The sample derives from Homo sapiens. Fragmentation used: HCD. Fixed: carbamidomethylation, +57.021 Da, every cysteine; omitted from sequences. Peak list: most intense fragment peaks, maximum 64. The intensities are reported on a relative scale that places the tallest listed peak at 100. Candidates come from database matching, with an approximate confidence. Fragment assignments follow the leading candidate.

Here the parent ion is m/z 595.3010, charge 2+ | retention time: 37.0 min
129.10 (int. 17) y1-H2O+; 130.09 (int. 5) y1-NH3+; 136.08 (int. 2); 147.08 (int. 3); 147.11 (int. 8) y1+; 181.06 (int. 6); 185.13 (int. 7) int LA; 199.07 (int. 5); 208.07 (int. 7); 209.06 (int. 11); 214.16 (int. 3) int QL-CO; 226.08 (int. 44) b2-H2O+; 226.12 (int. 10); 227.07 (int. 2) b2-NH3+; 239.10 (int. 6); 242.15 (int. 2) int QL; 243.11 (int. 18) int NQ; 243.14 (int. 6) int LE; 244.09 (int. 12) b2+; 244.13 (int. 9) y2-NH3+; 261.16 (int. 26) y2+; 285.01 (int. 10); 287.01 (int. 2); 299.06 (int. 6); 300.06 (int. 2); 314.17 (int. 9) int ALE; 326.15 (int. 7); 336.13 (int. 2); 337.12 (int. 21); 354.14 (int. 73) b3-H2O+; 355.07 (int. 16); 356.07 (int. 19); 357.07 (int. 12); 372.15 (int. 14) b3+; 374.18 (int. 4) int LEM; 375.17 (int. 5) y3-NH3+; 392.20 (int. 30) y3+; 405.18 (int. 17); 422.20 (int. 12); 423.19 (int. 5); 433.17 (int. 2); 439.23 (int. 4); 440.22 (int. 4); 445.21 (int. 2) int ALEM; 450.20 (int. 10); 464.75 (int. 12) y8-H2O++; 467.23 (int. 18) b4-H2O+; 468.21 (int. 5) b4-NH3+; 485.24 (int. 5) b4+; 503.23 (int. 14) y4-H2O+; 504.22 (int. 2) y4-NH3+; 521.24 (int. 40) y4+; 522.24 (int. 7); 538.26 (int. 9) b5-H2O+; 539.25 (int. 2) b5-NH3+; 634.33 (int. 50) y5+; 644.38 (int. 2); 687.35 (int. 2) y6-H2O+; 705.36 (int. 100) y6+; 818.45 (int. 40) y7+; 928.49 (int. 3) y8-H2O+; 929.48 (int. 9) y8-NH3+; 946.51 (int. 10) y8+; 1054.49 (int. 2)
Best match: ENQLALEMNK
Probability correct: 99%
PTMs: none
Chemical formula: C49H84N14O18S
Theoretical neutral mass: 1188.5809 Da
Mass error: +5.5 ppm
Matched intensity: 74%
From protein: Neprilysin (MME, P08473)
Neutral mass: 1188.587 Da